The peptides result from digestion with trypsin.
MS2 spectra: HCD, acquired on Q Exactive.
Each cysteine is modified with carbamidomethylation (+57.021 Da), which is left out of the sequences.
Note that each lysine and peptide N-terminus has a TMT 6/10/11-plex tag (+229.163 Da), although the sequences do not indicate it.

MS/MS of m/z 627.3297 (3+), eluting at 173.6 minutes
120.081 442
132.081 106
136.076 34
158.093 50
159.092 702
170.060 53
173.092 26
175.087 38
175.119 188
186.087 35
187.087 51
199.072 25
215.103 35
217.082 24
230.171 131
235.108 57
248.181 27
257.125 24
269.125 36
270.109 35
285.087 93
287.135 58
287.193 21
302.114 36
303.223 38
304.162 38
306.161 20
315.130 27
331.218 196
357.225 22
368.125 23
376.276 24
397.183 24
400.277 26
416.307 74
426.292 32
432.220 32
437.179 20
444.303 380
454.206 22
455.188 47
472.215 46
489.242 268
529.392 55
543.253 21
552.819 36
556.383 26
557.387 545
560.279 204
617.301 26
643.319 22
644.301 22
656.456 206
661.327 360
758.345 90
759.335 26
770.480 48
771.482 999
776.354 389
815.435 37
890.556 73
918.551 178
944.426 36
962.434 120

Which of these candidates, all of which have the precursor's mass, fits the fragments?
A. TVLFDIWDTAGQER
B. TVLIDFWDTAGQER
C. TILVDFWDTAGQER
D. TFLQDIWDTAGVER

C

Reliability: 99%
Interpreted peaks:
- 771.48: b5
- 159.09: Imm-W
- 557.39: b3
- 120.08: Imm-F
- 776.35: y7
- 444.30: b2
- 661.33: y6
- 489.24: y4
- 656.46: b4
- 560.28: y5
- 331.22: b1
- 175.12: y1
- 918.55: b6
- 230.17: intact tag
- 962.43: y8
- 758.35: y7-18
- 416.31: a2
- 890.56: a6
- 287.14: y2-17
- 529.39: a3
- 158.09: y1-17
- 472.22: y4-17
- 303.22: a1
- 304.16: y2
- 944.43: y8-18
- 302.11: internal WD
- 186.09: internal GQ
- 215.10: internal VD
- 432.22: y3
- 426.29: b2-18
- 315.13: internal GQE
- 759.34: y7-17
- 173.09: internal TA
- 199.07: internal DT-18
- 217.08: internal DT
- 257.13: internal AGQ
- 644.30: y6-17
- 643.32: y6-18
- 543.25: y5-17